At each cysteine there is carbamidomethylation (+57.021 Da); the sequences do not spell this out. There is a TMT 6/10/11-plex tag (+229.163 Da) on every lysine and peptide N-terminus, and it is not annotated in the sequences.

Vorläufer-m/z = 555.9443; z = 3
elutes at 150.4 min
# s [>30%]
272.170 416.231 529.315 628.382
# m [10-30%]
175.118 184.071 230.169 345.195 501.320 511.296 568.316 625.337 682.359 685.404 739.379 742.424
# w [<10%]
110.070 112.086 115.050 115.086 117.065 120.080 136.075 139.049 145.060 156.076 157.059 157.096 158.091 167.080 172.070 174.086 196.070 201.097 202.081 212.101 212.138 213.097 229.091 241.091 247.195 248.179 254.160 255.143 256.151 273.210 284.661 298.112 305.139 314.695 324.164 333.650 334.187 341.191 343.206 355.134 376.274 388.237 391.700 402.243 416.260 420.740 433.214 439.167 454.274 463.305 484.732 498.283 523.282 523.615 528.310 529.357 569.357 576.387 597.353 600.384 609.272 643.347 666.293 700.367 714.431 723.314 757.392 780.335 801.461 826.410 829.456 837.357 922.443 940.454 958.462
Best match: DALVGGSGGGGGLS[Phospho]PR
Assignment confidence: 99%
Theoretical neutral mass: 1664.8086 Da
Intensity explained: 80%
Backbone bonds with an ion: 14 of 15
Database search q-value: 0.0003
Source protein: Nephrocystin 3-like N-terminal domain-containing protein (CHLRE_03g159350v5, A0A2K3DW96)
Protein's organism: Chlamydomonas reinhardtii
Neutral mass: 1664.811 Da
Peak assignments:
- imm R-NH3, 112.09
- internal GG, 115.05
- internal GS-CO, 117.07
- internal GS, 145.06
- internal VG, 157.10
- y1-NH3, 158.09
- internal GGG, 172.07
- y1, 175.12
- internal GGS-H2O, 184.07
- internal GGS, 202.08
- internal GGGG, 229.09
- tag ion, 230.17
- y2-H2O, 254.16
- y2-NH3, 255.14
- y5-H3PO4 2+, 256.15
- y2, 272.17
- y6-H3PO4 2+, 284.66
- y5 2+, 305.14
- y6 2+, 333.65
- y3-H3PO4, 341.19
- b1, 345.20
- a2, 388.24
- b2, 416.23
- y3, 439.17
- y4-H3PO4, 454.27
- a3, 501.32
- y5-H3PO4, 511.30
- precursor-H3PO4 3+, 523.28
- precursor-H3PO4 3+ isotope, 523.62
- b3, 529.32
- y6-H3PO4, 568.32
- a4, 600.38
- y5, 609.27
- y7-H3PO4, 625.34
- b4, 628.38
- y6, 666.29
- y8-H3PO4, 682.36
- b5, 685.40
- a6, 714.43
- y7, 723.31
- y9-H3PO4, 739.38
- b6, 742.42
- y8, 780.34
- a7, 801.46
- y10-H3PO4, 826.41
- b7, 829.46
- y9, 837.36
- y12-H3PO4, 940.45

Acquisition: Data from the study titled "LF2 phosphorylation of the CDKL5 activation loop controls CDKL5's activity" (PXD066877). The sample was obtained from Chlamydomonas reinhardtii. The sample: method: TMT 6-plex, Q Exactive Plus. Protein digestion was performed with trypsin. Ion dissociation was performed by HCD.